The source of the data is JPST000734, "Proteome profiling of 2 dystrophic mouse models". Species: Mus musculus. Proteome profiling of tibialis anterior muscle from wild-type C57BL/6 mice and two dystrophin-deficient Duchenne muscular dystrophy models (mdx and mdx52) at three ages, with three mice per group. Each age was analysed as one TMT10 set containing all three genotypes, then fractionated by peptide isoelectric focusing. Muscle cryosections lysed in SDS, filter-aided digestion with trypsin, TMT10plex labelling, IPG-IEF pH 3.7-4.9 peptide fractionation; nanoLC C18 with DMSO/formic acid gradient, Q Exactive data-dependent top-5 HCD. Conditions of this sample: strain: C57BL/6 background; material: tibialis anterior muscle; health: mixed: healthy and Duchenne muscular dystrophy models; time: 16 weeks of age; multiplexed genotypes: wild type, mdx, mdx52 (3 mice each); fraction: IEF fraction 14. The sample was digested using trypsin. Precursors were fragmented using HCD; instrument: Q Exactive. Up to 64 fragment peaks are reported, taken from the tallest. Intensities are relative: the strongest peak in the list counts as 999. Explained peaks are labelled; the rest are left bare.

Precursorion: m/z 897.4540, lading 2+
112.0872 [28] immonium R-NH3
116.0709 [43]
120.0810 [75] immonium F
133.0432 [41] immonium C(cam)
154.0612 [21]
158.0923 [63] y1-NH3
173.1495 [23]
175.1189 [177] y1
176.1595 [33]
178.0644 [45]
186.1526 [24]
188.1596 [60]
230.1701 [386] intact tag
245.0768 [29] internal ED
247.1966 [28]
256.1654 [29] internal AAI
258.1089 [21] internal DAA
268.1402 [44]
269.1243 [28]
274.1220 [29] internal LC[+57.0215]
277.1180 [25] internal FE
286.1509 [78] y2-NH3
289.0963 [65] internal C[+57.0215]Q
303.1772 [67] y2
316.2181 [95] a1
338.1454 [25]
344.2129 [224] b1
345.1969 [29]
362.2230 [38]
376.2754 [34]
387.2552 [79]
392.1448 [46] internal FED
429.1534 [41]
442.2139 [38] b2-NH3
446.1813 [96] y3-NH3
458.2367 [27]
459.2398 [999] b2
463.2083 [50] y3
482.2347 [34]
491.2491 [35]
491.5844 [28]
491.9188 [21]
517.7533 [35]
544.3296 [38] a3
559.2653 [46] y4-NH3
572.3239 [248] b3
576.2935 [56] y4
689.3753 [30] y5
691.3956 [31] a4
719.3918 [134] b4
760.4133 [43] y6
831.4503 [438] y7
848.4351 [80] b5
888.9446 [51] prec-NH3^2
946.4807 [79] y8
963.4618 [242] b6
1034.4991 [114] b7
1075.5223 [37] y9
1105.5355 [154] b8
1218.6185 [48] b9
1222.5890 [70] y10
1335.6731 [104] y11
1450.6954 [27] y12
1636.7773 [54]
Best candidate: [+229.1629]-NDIFEDAAILC[+57.0215]QR (confidence 0.99)
Molecular formula: C74[13C]4H125N20[15N]O25S
Monoisotopic mass: 1792.8981 Da
Bond coverage: 12 of 12
Protein: Exocyst complex component 5 (Exoc5, Q3TPX4)
Residues: 244-256
Protein's organism: Mus musculus
Order taken from the database: none